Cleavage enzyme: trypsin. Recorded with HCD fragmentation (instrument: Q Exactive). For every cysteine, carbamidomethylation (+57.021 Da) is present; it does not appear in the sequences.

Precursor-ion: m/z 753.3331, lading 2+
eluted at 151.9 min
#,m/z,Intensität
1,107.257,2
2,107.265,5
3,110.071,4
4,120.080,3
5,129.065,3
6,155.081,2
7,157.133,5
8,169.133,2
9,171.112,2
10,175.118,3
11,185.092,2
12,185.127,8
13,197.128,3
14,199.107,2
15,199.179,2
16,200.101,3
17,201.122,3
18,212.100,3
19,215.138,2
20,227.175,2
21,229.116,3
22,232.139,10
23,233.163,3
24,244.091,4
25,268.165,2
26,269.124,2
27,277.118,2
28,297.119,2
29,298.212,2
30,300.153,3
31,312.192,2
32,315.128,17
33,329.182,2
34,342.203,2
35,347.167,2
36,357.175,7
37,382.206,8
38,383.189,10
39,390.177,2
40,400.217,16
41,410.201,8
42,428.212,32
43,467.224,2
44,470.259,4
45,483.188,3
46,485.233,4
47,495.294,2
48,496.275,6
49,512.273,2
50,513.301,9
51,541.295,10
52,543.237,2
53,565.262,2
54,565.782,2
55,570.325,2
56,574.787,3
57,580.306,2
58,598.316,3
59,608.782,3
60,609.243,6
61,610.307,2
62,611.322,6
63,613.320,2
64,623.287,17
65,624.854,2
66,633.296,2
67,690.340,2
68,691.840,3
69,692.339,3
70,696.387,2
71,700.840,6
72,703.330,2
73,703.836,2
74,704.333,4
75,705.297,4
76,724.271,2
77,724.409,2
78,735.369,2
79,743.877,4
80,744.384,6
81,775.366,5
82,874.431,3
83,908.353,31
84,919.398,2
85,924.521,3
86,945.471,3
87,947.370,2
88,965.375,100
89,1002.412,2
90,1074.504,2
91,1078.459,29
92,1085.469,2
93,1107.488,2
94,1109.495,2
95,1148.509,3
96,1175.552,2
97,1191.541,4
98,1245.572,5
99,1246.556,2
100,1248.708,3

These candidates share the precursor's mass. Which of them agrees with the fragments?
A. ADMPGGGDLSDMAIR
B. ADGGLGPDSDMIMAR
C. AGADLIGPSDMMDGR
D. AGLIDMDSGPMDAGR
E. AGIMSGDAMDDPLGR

C, AGADLIGPSDMMDGR. Matched b and y ions per candidate: 2 for A, 2 for B, 16 for C, 5 for D and 3 for E.

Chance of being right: 0.90
Interpreted peaks: y1+ +R (175.12) | y2+ +G (232.14) | y3+ +D (347.17) | y5+ +MM (609.24) | y6+ +D (724.27) | y8+ +PS (908.35) | y9+ +G (965.38) | y9++ (483.19) | y10+ +I (1078.46) | y11+ +L (1191.54) | b2+ +AG (129.07) | b3+ +A (200.10) | b4+ +D (315.13) | b5+ +L (428.21) | b6+ +I (541.30) | b7+ +G (598.32) | y9-H2O+ (947.37) | b4-H2O+ (297.12) | b5-H2O+ (410.20) | b7-H2O+ (580.31) | a5+ (400.22) | a6+ (513.30) | a7+ (570.33) | int(GP) (155.08) | int(IG) (171.11) | int(PS) (185.09) | int(LI-CO) (199.18) | int(DL-CO) (201.12) | int(LI) (227.18) | int(DL) (229.12) | int(GAD) (244.09) | int(IGP) (268.17) | int(ADL) (300.15) | int(DLI) (342.20) | int(GADL) (357.18)